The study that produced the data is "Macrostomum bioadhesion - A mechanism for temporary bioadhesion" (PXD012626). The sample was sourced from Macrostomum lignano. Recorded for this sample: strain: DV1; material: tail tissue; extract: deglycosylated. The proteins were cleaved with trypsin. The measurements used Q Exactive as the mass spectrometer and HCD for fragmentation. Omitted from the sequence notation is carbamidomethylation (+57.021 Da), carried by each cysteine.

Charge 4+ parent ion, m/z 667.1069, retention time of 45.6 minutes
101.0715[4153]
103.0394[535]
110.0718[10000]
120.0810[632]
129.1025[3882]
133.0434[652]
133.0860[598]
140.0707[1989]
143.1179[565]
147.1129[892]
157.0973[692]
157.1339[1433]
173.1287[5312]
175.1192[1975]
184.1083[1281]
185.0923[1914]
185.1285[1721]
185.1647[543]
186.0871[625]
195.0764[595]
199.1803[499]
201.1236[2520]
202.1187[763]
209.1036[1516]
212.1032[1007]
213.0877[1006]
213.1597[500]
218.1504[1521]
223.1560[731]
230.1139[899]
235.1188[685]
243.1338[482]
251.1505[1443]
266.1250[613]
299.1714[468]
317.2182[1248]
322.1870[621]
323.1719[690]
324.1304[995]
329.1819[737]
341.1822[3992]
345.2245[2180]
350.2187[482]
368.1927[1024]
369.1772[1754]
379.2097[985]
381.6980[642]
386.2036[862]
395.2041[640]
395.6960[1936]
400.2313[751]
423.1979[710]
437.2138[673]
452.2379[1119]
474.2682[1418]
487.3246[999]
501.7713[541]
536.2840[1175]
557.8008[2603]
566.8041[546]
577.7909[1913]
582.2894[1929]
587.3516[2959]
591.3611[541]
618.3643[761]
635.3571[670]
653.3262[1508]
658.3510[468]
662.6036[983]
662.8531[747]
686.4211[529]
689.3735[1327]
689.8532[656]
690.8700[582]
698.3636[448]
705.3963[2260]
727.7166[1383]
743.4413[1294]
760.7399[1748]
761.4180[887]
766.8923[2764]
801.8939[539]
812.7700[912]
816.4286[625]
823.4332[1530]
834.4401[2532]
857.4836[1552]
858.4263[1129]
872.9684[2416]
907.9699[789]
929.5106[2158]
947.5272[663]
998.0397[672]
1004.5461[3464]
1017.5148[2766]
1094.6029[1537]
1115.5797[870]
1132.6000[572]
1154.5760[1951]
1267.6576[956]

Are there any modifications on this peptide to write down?
No, none to report.

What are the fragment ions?
101.0715	a1
110.0718	imm(H)
129.1025	internal GV-CO
133.0434	imm(C(cam))
157.0973	internal GV
175.1192	y1
185.1647	internal LV-CO
202.1187	a2
209.1036	internal AH
212.1032	b2-H2O
213.0877	b2-NH3
213.1597	internal LV
223.1560	internal HL-CO
230.1139	b2
243.1338	internal LE
251.1505	internal HL
266.1250	internal HQ
322.1870	internal AHL
324.1304	internal DAH
345.2245	y3
350.2187	internal HLV
368.1927	b4-H2O
369.1772	b4-NH3
379.2097	internal LHQ
386.2036	b4
395.6960	b8-H2O++
423.1979	internal VDAH
437.2138	internal DAHL
452.2379	b9-H2O++
474.2682	y4
501.7713	b10-H2O++
577.7909	y10++
582.2894	b6-H2O
587.3516	y5
653.3262	b7-H2O
662.6036	precursor-H2O++++
662.8531	precursor-NH3++++
686.4211	y6
689.3735	y18+++
689.8532	y12-NH3++
690.8700	b13-H2O++
698.3636	y12++
727.7166	y19+++
743.4413	y7
760.7399	y20+++
766.8923	y13++
812.7700	y22+++
823.4332	y14++
857.4836	y8
872.9684	y15++
929.5106	y16++
998.0397	y17++
1017.5148	y9
1154.5760	y10
1267.6576	y11

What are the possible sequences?
QTGVVDAHLVLHQLHCNGVLEGIR (prob. 0.99)